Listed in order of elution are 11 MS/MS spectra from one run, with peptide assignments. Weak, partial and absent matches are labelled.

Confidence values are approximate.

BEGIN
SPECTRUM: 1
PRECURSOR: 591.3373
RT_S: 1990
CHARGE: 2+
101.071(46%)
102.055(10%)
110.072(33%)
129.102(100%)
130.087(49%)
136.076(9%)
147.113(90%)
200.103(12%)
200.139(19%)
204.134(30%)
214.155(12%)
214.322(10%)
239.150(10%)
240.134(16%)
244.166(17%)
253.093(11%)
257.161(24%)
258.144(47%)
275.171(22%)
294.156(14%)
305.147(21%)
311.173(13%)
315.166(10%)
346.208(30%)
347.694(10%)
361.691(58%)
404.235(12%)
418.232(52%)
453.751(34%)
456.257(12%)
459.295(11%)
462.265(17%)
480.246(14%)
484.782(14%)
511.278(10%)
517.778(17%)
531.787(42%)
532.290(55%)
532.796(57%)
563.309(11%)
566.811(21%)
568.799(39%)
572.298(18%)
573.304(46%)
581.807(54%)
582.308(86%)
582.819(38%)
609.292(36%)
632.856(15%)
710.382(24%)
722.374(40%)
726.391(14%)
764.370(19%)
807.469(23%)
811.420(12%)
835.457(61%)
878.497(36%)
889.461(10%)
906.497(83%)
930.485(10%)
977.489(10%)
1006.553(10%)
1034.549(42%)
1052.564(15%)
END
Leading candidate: RWHELLAQK picked at isotope +1 [almost certain, 99%]
Monoisotopic mass: 1179.6513 Da | Cleavages seen: 6 of 8 | Protein match: Acid ceramidase (Asah1, Q9WV54)
Fragment annotation:
- imm Q, 101.071
- imm E, 102.055
- imm H, 110.072
- y1-H2O, 129.102
- y1-NH3, 130.087
- y1, 147.113
- int(AQ), 200.103
- y2-H2O, 257.161
- y2-NH3, 258.144
- y2, 275.171
- b4(2+), 305.147
- y3, 346.208
- b5(2+), 361.691
- b6(2+), 418.232
- b7(2+), 453.751
- y4, 459.295
- b3, 480.246
- b8(2+), 517.778
- b4, 609.292
- b5, 722.374
- b6, 835.457
- a7, 878.497
- b7-NH3, 889.461
- b7, 906.497
- y8-H2O, 1006.553
- b8, 1034.549

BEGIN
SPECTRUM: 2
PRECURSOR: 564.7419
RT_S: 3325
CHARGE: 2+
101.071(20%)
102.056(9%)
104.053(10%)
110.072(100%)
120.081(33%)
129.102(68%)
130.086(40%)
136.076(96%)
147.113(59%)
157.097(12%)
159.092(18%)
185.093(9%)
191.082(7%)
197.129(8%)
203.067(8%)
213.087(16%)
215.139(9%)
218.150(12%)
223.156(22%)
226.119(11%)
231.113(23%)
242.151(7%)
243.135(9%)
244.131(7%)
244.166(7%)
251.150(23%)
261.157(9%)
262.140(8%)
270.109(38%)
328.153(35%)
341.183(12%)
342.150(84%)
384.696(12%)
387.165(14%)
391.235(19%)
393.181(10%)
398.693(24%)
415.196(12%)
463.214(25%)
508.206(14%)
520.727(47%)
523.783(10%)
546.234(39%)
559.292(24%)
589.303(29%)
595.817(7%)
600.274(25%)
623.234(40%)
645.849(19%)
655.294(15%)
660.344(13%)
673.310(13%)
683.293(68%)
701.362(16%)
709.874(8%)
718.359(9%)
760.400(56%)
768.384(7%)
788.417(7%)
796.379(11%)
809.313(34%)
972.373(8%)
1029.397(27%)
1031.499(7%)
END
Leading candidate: VGYWN[Deamidated]DMDK [highly likely, 90%]
Monoisotopic mass: 1127.4594 Da | Precursor mass error: +8.8 ppm | Cleavages seen: 8 of 8
Fragment annotation:
- imm M, 104.053
- a2, 129.102
- y1-NH3, 130.086
- imm Y, 136.076
- y1, 147.113
- b2, 157.097
- imm W, 159.092
- y2-H2O, 244.131
- y2, 262.140
- y3, 393.181
- y4, 508.206
- y5, 623.234
- y6, 809.313
- y7, 972.373
- y8, 1029.397

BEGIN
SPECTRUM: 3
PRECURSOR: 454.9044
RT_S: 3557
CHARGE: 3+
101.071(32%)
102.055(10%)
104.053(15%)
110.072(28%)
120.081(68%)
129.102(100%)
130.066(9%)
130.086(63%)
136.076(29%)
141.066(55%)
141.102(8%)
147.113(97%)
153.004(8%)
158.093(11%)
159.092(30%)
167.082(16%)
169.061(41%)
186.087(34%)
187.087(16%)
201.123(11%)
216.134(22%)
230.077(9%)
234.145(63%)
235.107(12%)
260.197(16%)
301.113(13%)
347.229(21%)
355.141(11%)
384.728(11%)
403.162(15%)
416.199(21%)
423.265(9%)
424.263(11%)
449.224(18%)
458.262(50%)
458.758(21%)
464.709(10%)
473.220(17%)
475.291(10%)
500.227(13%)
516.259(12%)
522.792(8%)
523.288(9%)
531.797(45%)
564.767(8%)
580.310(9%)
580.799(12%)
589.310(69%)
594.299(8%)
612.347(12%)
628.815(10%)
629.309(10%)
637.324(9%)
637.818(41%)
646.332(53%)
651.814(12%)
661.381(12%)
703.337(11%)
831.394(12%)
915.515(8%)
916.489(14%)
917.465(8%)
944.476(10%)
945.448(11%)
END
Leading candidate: ANDFFRHQLSK [almost certain, 99%]
Monoisotopic mass: 1361.6840 Da | Precursor mass error: +5.4 ppm | Cleavages seen: 10 of 10 | Protein match: Mitochondrial glutamate carrier 1 (Slc25a22, Q9D6M3)
Fragment annotation:
- imm Q, 101.071
- imm H, 110.072
- imm F, 120.081
- y1-H2O, 129.102
- y1-NH3, 130.086
- y1, 147.113
- a2, 158.093
- b2-NH3, 169.061
- b2, 186.087
- int(LS), 201.123
- y2-H2O, 216.134
- int(ND), 230.077
- y2, 234.145
- b3, 301.113
- y3, 347.229
- y6(2+), 384.728
- prec-NH3(3+), 449.224
- y7(2+), 458.262
- y4, 475.291
- b8-NH3(2+), 500.227
- y8-H2O(2+), 522.792
- y8-NH3(2+), 523.288
- y8(2+), 531.797
- y9-H2O(2+), 580.310
- y9-NH3(2+), 580.799
- y9(2+), 589.310
- y5, 612.347
- y10-H2O(2+), 637.324
- y10-NH3(2+), 637.818
- y10(2+), 646.332
- y7, 915.515

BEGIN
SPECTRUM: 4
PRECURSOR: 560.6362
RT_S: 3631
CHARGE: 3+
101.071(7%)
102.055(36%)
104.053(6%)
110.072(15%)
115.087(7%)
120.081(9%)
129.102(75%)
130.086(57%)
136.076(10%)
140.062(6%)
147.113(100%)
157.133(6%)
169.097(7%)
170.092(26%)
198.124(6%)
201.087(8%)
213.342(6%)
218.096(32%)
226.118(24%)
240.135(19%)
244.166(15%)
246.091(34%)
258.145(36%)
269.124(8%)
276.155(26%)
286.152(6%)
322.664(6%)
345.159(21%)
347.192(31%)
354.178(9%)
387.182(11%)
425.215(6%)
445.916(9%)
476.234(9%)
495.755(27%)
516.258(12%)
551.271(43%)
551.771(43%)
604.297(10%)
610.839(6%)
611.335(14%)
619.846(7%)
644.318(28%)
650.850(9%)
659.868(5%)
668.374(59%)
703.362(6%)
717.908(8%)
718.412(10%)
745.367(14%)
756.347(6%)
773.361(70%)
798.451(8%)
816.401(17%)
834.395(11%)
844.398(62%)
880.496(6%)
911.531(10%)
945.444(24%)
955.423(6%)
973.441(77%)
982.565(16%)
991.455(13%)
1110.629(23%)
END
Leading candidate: unassigned

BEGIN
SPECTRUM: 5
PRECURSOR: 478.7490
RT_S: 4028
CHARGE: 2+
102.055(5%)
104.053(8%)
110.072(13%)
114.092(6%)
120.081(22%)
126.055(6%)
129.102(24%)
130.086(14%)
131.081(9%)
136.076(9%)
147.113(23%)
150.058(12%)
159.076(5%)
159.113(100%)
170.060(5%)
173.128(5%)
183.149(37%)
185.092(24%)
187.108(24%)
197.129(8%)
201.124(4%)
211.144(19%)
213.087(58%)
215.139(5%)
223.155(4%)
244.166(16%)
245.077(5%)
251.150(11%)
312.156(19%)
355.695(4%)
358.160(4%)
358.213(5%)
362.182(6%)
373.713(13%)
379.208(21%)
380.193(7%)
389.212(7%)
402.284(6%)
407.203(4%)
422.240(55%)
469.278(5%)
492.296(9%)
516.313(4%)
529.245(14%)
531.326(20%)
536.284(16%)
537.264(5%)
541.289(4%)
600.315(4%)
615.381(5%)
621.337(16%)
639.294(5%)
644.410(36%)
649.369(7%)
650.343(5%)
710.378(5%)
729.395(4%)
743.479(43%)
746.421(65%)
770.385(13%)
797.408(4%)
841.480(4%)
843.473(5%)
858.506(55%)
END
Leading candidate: SVLQHLEM [less likely, 30%] or other [more likely than not, 70%]
Fragment annotation:
- imm E, 102.055
- imm M, 104.053
- imm H, 110.072
- y1, 150.058
- a2, 159.113
- b2, 187.108
- y4, 529.245
- y5-H2O, 639.294
- y6, 770.385

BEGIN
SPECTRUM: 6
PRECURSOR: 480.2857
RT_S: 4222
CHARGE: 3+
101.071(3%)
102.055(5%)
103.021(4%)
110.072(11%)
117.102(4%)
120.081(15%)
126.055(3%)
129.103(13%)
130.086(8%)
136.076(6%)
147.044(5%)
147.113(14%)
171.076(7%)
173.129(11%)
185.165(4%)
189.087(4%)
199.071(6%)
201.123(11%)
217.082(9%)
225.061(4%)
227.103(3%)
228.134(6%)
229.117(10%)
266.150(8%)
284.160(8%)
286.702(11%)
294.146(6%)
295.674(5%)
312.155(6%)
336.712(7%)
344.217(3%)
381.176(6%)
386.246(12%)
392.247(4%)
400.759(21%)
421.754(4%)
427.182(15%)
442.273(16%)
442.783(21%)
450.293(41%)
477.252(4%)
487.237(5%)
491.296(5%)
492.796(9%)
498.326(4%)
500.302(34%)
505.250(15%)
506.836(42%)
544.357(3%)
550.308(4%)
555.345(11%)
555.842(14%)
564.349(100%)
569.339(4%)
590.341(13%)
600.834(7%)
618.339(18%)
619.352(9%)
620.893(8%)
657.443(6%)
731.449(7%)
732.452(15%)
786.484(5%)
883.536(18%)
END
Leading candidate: E[Dehydrated]SIDLVLDRIRK [about even, 40%] or ES[Dehydrated]IDLVLDRIRK [about even, 40%] or other [less likely, 20%]
The peaks do not settle the modification site.
Protein match: Tubulin alpha-8 chain (Tuba8, Q9JJZ2)
Fragment annotation for the leading candidate:
- y1-H2O, 129.103
- y1-NH3, 130.086
- y1, 147.113
- a2, 171.076
- int(SI-CO), 173.129
- b2, 199.071
- int(SI), 201.123
- int(ID), 229.117
- a3, 284.160
- y4(2+), 286.702
- b3-H2O, 294.146
- b3, 312.155
- y5(2+), 344.217
- y6-NH3(2+), 392.247
- y6(2+), 400.759
- b4, 427.182
- y7(2+), 450.293
- y8-NH3(2+), 498.326
- y8(2+), 506.836
- y9-H2O(2+), 555.345
- y9-H2O(2+)+i, 555.842
- y9(2+), 564.349
- y10(2+), 620.893

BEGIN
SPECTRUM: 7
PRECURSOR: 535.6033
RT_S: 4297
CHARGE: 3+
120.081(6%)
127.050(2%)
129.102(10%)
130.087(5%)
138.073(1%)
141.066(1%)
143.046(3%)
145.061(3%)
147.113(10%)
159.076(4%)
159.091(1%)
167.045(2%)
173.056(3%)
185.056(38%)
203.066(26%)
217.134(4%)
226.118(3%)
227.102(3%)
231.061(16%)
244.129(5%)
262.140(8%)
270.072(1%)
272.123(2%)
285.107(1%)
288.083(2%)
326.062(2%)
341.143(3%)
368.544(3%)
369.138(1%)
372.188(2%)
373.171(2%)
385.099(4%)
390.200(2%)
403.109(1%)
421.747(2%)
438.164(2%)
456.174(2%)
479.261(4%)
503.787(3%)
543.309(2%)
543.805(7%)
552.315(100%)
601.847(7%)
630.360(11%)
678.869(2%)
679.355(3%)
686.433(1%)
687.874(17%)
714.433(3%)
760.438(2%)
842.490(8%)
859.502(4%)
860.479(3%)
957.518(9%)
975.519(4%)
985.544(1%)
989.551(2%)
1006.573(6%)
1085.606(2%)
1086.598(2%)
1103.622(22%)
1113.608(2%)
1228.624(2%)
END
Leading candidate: DDN[Deamidated]GVPFVRTIQDK [almost certain, 99%]
Monoisotopic mass: 1603.7842 Da | Precursor mass error: +2.4 ppm | Cleavages seen: 10 of 13 | Protein match: Fructose-bisphosphate aldolase C (Aldoc, P05063)
Fragment annotation:
- imm F, 120.081
- y1-H2O, 129.102
- y1-NH3, 130.087
- int(N[Deamidated]G-CO), 145.061
- y1, 147.113
- int(N[Deamidated]G), 173.056
- a2, 203.066
- b2, 231.061
- y2-H2O, 244.129
- y2, 262.140
- int(N[Deamidated]GV), 272.123
- int(DN[Deamidated]G), 288.083
- y3-H2O, 372.188
- y3-NH3, 373.171
- b4-H2O, 385.099
- y3, 390.200
- b4, 403.109
- y8(2+), 503.787
- y9-H2O(2+), 543.309
- y9-NH3(2+), 543.805
- y9(2+), 552.315
- y10(2+), 601.847
- y11(2+), 630.360
- y12-H2O(2+), 678.869
- y12-NH3(2+), 679.355
- y12(2+), 687.874
- int(PFVRTI), 714.433
- y6, 760.438
- y7, 859.502
- y8-NH3, 989.551
- y8, 1006.573
- y9-H2O, 1085.606
- y9-NH3, 1086.598
- y9, 1103.622

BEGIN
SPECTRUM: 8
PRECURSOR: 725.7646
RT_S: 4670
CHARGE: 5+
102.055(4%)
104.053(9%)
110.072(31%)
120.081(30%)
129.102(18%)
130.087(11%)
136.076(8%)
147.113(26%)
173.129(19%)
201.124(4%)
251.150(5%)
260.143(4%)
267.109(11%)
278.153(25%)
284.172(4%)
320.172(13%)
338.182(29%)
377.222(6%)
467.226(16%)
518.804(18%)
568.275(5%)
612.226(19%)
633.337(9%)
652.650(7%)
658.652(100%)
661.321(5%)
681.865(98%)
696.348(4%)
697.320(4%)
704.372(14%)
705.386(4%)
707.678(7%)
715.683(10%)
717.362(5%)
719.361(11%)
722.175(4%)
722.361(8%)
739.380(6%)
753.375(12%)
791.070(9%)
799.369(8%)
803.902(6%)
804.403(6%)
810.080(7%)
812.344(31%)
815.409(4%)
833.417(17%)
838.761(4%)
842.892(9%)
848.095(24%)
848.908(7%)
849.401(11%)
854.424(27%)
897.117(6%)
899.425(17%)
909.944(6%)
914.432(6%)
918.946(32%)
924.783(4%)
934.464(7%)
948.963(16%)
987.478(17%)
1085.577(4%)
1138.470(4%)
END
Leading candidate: ELGDRAAQGRAYGNLGNTHYLLGNFTEATTFHK picked at isotope +2 [highly likely, 85%] or other [less likely, 15%]
Monoisotopic mass: 3621.7713 Da | Cleavages seen: 13 of 32 | Protein match: G-protein-signaling modulator 1 (Gpsm1, Q6IR34)
Fragment annotation:
- a1, 102.055
- imm H, 110.072
- imm F, 120.081
- y1-H2O, 129.102
- y1-NH3, 130.087
- imm Y, 136.076
- y1, 147.113
- y2, 284.172
- y5, 633.337
- b19(3+), 661.321
- y6, 704.372
- b20(3+), 715.683
- b21(3+), 753.375
- b22(3+), 791.070
- b23(3+), 810.080
- b16(2+), 815.409
- y7, 833.417
- b24(3+), 848.095
- b25(3+), 897.117
- y8, 934.464

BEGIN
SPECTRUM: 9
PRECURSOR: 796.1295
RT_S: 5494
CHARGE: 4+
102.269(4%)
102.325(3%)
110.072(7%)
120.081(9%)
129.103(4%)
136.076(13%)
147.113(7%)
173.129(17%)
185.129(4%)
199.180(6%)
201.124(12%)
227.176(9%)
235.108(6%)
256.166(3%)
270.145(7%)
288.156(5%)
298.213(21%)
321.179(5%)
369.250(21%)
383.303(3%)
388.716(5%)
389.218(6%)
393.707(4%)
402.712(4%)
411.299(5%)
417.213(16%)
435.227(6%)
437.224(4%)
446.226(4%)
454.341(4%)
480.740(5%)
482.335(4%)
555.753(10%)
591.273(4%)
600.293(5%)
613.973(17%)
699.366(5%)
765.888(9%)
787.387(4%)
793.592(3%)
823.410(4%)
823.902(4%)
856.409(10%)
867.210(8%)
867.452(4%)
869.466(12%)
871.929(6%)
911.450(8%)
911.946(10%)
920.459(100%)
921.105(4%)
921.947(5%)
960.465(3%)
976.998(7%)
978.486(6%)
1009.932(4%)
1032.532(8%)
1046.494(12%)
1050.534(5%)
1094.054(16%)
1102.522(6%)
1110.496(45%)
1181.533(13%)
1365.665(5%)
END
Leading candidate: FRLHSYSSPTFCD[Dehydrated]H[Oxidation]CGSLLYGLVHQGMK [less likely, 20%] or FRLHSYSSP[Oxidation]TFCD[Dehydrated]HCGSLLYGLVHQGMK [less likely, 20%] or other [about even, 60%]
The peaks do not settle the modification site.
Fragment annotation for the leading candidate:
- imm H, 110.072
- imm F, 120.081
- y1-H2O, 129.103
- imm Y, 136.076
- y1, 147.113
- b5(2+), 321.179
- b6-H2O(2+), 393.707
- b6(2+), 402.712
- b7-H2O(2+), 437.224
- b7(2+), 446.226
- b8-H2O(2+), 480.740
- y5, 600.293
- y6, 699.366
- b6-NH3, 787.387
- y8, 869.466
- b8-H2O, 960.465
- b8, 978.486
- b18-H2O(2+), 1009.932
- y9, 1032.532
- y20(2+), 1102.522

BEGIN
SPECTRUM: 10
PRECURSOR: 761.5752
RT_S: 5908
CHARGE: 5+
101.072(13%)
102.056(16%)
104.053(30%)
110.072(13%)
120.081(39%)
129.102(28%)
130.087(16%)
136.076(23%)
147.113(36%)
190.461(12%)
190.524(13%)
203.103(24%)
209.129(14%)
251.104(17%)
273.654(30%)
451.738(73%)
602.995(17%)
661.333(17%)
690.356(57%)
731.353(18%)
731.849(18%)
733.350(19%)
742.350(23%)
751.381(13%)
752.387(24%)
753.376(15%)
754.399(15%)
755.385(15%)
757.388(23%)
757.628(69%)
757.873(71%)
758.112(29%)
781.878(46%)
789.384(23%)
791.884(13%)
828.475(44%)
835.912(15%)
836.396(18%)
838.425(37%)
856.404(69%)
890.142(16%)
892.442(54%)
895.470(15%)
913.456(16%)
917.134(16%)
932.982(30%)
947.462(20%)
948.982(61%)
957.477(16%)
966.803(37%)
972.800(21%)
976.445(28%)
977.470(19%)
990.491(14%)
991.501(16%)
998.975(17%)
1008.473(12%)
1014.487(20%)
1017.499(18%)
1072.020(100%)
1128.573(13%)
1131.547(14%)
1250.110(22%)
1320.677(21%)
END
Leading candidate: SSNRNPVVHEFESVELSCIITDSQTSDPRIEWK picked at isotope +1 [highly likely, 90%]
Monoisotopic mass: 3801.8268 Da | Cleavages seen: 10 of 32 | Protein match: Junctional adhesion molecule C (Jam3, Q9D8B7)
Fragment annotation:
- imm Q, 101.072
- imm E, 102.056
- imm H, 110.072
- imm F, 120.081
- y1-H2O, 129.102
- y1-NH3, 130.087
- y1, 147.113
- y12(2+), 731.353
- y12(2+)+i, 731.849
- b13-H2O(2+), 733.350
- b13(2+), 742.350
- b7, 755.385
- y13(2+), 781.878
- b14(2+), 791.884
- y6, 828.475
- y14(2+), 838.425
- b15(2+), 856.404
- b17-H2O(2+), 947.462
- b9, 991.501
- b18-H2O(2+), 998.975

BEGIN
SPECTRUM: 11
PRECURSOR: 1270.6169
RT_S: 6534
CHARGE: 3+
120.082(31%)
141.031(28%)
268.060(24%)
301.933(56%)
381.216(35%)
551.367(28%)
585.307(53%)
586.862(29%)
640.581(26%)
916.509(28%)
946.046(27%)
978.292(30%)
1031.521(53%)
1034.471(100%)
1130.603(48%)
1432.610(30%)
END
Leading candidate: MDIPFLGEMPPEPMMVDELYELVVDAIFGFSFK picked at isotope +3 [about even, 60%] or other [about even, 40%]
Fragment annotation:
- imm F, 120.082
- y3, 381.216
- y5, 585.307
- y8, 916.509
- y9, 1031.521
- b9, 1034.471
- y10, 1130.603

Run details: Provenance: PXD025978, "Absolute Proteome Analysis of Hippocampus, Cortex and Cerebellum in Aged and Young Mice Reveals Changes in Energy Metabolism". This sample is of Mus musculus origin. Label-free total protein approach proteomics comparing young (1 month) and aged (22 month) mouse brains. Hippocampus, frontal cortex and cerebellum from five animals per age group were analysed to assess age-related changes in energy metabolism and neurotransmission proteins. The sample was digested using trypsin. Precursors were fragmented using HCD; instrument: Q Exactive HF.